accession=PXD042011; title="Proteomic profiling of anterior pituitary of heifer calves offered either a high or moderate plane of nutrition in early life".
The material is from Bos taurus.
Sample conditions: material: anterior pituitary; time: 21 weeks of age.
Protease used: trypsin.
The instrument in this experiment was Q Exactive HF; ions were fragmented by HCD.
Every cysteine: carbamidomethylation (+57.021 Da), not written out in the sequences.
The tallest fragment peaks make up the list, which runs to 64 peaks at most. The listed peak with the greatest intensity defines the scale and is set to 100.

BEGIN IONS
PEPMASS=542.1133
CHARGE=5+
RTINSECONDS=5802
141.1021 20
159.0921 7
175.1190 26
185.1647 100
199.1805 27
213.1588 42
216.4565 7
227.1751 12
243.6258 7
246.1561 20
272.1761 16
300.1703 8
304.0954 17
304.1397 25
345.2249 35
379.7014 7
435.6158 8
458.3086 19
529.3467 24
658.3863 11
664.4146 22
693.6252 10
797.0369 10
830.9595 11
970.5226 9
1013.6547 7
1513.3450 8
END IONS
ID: LVILDEIHLLHDDRGPVLEALVAR
Posterior probability: 90%
Close rivals: none
Modifications: none | Bond coverage: 8 of 23 | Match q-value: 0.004 | Species: Bos taurus | Measured neutral mass: 2705.530 Da
Assigned peaks: 175.1190 = y1; 185.1647 = a2; 199.1805 = internal IL-CO; 213.1588 = b2; 227.1751 = internal IL; 246.1561 = y2; 345.2249 = y3; 458.3086 = y4; 529.3467 = y5; 658.3863 = y6; 830.9595 = y15++